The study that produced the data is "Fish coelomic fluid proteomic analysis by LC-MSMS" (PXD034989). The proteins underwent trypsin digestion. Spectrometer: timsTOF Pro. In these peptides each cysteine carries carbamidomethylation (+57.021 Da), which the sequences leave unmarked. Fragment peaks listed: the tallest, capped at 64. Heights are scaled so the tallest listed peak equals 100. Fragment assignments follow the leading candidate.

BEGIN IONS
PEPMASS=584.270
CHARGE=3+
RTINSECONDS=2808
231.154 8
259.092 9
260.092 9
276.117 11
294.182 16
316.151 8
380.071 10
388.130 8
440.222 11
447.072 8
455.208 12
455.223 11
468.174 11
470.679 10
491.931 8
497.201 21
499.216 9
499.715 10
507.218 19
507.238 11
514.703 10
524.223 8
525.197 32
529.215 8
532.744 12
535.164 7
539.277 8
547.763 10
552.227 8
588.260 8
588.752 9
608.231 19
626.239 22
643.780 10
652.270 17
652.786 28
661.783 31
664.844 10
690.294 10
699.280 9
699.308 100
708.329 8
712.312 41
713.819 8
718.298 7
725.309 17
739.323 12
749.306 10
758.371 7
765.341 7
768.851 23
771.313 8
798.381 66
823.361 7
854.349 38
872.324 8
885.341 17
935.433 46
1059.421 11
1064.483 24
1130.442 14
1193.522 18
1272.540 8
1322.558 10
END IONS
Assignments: 294.18 = y2 +FK | 539.28 = y5 +SSA | 699.31 = y6 +C | 798.38 = y7 +V | 935.43 = y8 +H | 1064.48 = y9 +E | 532.74 = y9^2 | 1193.52 = y10 +E | 1322.56 = y11 +E | 661.78 = y11^2 | 712.31 = y12^2 +T | 768.85 = y13^2 +L | 524.22 = y9-NH3^2 | 588.26 = y10-H2O^2 | 588.75 = y10-NH3^2 | 652.79 = y11-H2O^2 | 259.09 = internal EE
What it could be: {"VDLTEEEHVCSSAFK": "99%"}
Modified residues: only the fixed ones | Formula: C74H115N19O28S | Intensity explained: 45% | Backbone bonds with an ion: 10 of 14 | Neutral mass: 1749.788 Da | Residues whose order the peaks leave open: V1-D2, S11-A13, F14-K15